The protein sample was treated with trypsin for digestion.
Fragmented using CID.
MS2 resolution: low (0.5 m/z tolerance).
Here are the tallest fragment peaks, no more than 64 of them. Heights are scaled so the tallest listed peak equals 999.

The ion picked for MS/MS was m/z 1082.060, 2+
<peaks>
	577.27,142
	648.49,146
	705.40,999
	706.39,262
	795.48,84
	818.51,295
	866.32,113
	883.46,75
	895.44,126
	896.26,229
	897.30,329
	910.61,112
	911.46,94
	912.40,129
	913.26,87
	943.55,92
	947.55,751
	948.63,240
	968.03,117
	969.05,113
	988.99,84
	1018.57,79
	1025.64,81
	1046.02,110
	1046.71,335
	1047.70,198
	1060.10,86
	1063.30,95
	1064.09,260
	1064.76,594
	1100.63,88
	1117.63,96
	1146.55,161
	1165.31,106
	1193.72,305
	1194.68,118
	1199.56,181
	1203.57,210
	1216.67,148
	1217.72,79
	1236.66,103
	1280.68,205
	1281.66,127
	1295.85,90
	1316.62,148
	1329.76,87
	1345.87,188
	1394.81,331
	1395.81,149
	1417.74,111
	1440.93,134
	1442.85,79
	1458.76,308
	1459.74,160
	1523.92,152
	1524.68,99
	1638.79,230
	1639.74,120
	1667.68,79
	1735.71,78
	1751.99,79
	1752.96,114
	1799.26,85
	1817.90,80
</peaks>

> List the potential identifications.
INALLDENSFVEIGAMVTAR (almost certain)

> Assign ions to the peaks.
577.27 y5; 648.49 y6; 705.40 y7; 706.39 y7 13C; 818.51 y8; 883.46 b8; 947.55 y9; 948.63 y9 13C; 1025.64 y19^2; 1046.71 y10; 1047.70 y10 13C; 1100.63 b10-NH3; 1117.63 b10; 1193.72 y11; 1194.68 y11 13C; 1199.56 b11-NH3; 1216.67 b11; 1217.72 b11 13C; 1280.68 y12; 1281.66 y12 13C; 1394.81 y13; 1395.81 y13 13C; 1458.76 b13; 1459.74 b13 13C; 1523.92 y14; 1638.79 y15; 1639.74 y15 13C; 1751.99 y16